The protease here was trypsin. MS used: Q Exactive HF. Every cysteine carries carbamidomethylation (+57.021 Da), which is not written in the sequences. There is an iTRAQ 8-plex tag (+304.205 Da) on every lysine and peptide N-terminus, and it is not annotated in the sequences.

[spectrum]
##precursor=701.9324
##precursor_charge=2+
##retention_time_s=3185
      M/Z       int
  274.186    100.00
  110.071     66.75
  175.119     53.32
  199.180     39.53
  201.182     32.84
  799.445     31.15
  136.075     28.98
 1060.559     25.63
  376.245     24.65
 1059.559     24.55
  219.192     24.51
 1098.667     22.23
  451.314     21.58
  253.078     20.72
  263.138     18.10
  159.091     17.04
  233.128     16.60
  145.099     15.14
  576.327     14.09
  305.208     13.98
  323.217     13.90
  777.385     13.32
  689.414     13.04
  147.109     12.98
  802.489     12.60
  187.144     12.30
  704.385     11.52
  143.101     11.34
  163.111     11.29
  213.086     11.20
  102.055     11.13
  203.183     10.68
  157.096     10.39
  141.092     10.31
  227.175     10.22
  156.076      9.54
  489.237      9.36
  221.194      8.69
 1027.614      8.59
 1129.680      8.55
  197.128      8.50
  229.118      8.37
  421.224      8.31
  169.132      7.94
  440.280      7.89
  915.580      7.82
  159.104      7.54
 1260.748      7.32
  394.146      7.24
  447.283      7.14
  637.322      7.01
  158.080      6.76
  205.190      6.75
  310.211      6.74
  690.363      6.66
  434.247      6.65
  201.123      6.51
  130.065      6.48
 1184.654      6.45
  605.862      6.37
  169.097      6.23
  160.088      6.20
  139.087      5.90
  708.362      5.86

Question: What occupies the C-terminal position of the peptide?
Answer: Arginine (R).

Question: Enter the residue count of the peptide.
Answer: It contains 10 residues.

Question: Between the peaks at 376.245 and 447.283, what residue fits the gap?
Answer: A difference of 71.038 is observed; it matches alanine (A), residue mass 71.037.

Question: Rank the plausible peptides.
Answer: AAELLLVDVR
Confidence: secure

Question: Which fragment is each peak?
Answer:
- 175.12: y1
- 274.19: y2
- 1027.61: y9
- 376.25: b1
- 447.28: b2
- 576.33: b3
- 689.41: b4
- 802.49: b5
- 915.58: b6
- 1129.68: b8
- 102.06: Imm-E

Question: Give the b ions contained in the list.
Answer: b1, b2, b3, b4, b5, b6 and b8.

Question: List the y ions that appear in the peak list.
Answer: y1, y2 and y9.